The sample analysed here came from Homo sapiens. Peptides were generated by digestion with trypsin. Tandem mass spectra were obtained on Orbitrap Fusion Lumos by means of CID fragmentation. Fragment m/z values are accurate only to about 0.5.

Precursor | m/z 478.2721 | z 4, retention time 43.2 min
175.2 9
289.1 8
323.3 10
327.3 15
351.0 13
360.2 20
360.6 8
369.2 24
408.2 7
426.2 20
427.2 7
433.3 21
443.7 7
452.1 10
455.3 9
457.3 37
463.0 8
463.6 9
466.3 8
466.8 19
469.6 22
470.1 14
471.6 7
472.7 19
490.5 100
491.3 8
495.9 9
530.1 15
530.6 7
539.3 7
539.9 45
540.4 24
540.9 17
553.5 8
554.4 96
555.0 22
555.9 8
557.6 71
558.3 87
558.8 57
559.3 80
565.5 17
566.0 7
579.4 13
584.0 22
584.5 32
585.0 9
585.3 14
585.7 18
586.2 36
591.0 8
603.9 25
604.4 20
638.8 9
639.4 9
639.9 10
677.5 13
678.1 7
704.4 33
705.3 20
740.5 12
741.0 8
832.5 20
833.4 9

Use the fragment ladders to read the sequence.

At charge 4+, a precursor m/z of 478.2721 gives a neutral mass of 1909.059 Da.

y series, read from the C-terminus, beginning at water plus a proton (19.018):
y1 175.2: +156.2 = R
y2 289.1: +113.9 = N
y3 426.2: +137.1 = H
y4 557.6: +131.4 = M
y5 704.4: +146.8 = F
y6 832.5: +128.1 = Q
From the last y ion up to MH+: 1077.6 = an unresolved gap

Sequence with mass gaps: <gap 1077.6>QFMHNR.

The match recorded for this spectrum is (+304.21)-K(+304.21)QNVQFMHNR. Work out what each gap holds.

1077.6 = (+304.21)-K(+304.21)QNV (calculated 1077.679)
Total: 1909.060 Da calculated, 1909.059 Da from the precursor.

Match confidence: almost certain
Interpreted peaks: {"y1": 175.2, "y2": 289.1, "y3": 426.2, "y4": 557.6, "y5": 704.4, "y6": 832.5, "y7^2+": 466.3, "b2^2+": 433.3, "b3^2+": 490.5, "b4^2+": 539.9, "b5^2+": 603.9, "b6^2+": 677.5, "y4-H2O": 539.3, "y3 isotope": 427.2, "y5 isotope": 705.3, "y6 isotope": 833.4}